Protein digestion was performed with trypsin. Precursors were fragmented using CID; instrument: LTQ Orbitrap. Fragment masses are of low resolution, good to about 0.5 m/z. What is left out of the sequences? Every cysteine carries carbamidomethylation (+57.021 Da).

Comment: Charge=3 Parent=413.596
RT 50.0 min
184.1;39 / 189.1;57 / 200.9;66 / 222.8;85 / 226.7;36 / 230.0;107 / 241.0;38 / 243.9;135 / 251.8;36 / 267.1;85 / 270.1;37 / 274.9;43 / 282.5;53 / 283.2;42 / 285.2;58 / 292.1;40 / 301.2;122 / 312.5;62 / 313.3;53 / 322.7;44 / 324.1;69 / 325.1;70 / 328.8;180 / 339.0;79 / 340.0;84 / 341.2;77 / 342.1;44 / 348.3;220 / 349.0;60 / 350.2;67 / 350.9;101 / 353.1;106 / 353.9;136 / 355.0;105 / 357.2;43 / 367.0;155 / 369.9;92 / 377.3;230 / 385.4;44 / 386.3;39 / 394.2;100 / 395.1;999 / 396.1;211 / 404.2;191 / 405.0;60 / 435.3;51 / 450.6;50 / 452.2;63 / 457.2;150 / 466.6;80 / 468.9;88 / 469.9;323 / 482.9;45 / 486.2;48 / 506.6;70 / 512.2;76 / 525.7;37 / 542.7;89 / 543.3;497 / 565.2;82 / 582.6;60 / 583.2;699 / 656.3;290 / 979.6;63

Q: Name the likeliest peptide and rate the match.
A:
* SEGPVLIGILLK	99%

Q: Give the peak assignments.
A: 189.1 (a2) | 243.9 (y4 2+) | 292.1 (b6 2+) | 328.8 (y6 2+) | 353.1 (b4-H2O) | 377.3 (b8 2+) | 385.4 (y7 2+) | 452.2 (b5-H2O) | 469.9 (b5) | 486.2 (y4) | 543.3 (y5) | 565.2 (b6-H2O) | 583.2 (b6) | 656.3 (y6) | 979.6 (b10)

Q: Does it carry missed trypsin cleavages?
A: Zero missed sites.

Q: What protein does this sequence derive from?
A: L-threonine dehydratase (ilvA, A0A2T5IKX1), residues 376 to 387.

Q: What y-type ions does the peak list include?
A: y4, y5, y6 and y7.

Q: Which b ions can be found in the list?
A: b5, b6, b8 and b10.